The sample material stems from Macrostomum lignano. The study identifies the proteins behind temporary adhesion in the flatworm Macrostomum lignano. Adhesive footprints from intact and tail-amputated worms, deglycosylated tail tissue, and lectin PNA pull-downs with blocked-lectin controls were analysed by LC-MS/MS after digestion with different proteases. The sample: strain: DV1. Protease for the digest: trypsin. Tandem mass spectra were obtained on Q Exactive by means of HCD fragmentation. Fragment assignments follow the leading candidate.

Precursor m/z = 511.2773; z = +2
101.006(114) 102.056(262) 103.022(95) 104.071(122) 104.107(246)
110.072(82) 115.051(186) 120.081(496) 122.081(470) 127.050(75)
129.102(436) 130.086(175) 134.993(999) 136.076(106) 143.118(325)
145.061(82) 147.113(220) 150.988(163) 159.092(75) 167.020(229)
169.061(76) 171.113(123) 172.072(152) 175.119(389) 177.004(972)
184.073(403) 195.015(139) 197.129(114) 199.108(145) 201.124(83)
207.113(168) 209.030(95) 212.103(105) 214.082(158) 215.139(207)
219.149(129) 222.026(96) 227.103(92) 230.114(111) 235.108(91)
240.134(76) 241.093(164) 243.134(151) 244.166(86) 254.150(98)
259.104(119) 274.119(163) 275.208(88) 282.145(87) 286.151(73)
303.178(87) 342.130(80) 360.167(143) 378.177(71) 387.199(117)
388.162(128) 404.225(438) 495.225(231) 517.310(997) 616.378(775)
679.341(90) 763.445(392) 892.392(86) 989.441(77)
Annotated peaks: y1 at 175.119 | y2 at 303.178 | y3 at 404.225 | y4 at 517.310 | y5 at 616.378 | y6 at 763.445 | b2 at 115.051 | b3 at 172.072 | b4 at 259.104 | y2-NH3 at 286.151 | y3-NH3 at 387.199 | b4-H2O at 241.093 | b5-H2O at 388.162 | immonium F at 120.081
Best candidate: GGGSFVITQR (prob. 0.99)
Mods: none
Error: +4.7 ppm
Matched intensity: 33%
Cleavages seen: 8 of 9
Residues whose order the peaks leave open: none